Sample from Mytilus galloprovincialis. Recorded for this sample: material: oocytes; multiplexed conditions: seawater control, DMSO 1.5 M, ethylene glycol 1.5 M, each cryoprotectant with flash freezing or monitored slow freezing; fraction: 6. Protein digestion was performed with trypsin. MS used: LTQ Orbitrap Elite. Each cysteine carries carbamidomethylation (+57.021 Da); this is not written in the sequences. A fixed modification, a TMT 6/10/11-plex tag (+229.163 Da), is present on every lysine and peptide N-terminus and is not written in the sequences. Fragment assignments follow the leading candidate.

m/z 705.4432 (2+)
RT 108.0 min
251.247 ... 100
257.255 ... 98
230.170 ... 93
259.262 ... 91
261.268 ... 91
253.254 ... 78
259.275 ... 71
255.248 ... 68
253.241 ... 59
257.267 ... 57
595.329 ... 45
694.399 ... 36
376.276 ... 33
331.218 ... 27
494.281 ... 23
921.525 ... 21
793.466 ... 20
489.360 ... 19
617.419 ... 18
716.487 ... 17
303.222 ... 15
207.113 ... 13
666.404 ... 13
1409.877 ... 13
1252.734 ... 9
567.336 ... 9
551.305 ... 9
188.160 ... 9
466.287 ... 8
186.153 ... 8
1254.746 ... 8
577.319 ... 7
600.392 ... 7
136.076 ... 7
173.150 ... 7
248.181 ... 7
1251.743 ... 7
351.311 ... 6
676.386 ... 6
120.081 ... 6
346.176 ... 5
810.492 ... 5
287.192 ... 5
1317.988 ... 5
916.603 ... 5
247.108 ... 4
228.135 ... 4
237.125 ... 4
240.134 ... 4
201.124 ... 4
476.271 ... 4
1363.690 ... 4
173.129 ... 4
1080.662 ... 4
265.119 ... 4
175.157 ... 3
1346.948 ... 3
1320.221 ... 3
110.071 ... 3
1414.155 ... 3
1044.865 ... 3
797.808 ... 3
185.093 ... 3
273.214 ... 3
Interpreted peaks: y1 (376.28); y2 (489.36); y3 (617.42); y4 (716.49); y6 (916.60); b1 (331.22); b2 (494.28); b3 (595.33); b4 (694.40); b5 (793.47); b6 (921.53); y3-NH3 (600.39); b2-H2O (476.27); b3-H2O (577.32); b4-H2O (676.39); a1 (303.22); a2 (466.29); a3 (567.34); a4 (666.40); p (1409.88); imm. Y (136.08); tag ion (230.17)
Sequences that fit:
1. TYTVVQIK, very high, 99%
Formula: C60[13C]8H114N12[15N]2O17 | Monoisotopic mass: 1408.8695 Da | Precursor mass error: +1.6 ppm | Share of listed intensity explained: 33% | Bonds covered: 7 of 7 | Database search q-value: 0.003 | Protein match: serine--tRNA ligase (MGAL_10B017460, A0A8B6DXE5) | Residues: 98-105 | Measured neutral mass: 1408.872 Da